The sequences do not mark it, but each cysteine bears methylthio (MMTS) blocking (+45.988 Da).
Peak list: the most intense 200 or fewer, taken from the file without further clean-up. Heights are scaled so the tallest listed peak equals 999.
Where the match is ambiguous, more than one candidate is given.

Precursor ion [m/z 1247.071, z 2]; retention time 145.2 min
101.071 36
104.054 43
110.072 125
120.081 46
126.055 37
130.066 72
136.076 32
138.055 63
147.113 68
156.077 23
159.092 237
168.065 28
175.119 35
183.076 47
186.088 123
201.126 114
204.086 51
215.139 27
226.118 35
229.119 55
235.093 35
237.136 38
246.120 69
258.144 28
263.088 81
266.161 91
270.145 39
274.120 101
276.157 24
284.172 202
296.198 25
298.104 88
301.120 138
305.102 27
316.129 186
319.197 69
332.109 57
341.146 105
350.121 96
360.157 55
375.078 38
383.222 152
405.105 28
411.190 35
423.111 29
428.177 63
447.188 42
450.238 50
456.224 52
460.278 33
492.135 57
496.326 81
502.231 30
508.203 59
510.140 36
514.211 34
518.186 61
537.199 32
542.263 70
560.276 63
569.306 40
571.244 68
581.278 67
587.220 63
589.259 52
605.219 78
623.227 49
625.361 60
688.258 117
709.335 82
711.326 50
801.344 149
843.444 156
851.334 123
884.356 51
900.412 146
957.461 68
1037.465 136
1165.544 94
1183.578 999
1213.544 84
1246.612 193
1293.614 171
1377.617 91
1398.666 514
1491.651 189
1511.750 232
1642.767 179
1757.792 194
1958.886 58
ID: ICSWSLDMLSQPQDSMELVHK
Certainty: confident, 99%
Calculated mass: 2492.1208 Da; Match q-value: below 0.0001
Annotation: 147.113: y1, 284.172: y2, 496.326: y4, 625.361: y5, 843.444: y7, 1183.578: y10, 1398.666: y12, 1511.750: y13, 1642.767: y14, 1757.792: y15, 263.088: b2, 350.121: b3, 623.227: b5, 851.334: b7, 266.161: y2-H2O, 1165.544: y10-H2O, 1293.614: y11-H2O, 332.109: b3-H2O, 518.186: b4-H2O, 605.219: b5-H2O, 235.093: a2, 226.118: internal-QP, 229.119: internal-LD, 237.136: internal-VH, 274.120: internal-SW, 341.146: internal-PQD, 360.157: internal-LDM, 428.177: internal-PQDS, 447.188: internal-SLDM, 502.231: internal-WSLD, 688.258: internal-PQDSME, 101.071: Imm-Q, 104.054: Imm-M, 110.072: Imm-H, 159.092: Imm-W

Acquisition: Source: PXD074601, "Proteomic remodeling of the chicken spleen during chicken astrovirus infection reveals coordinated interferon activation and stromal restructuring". Species of origin: Gallus gallus. Sample conditions: strain: specific-pathogen-free White Leghorn; material: spleen; time: 4 days post-infection. Digestion was done with trypsin. For these measurements the instrument was Q Exactive.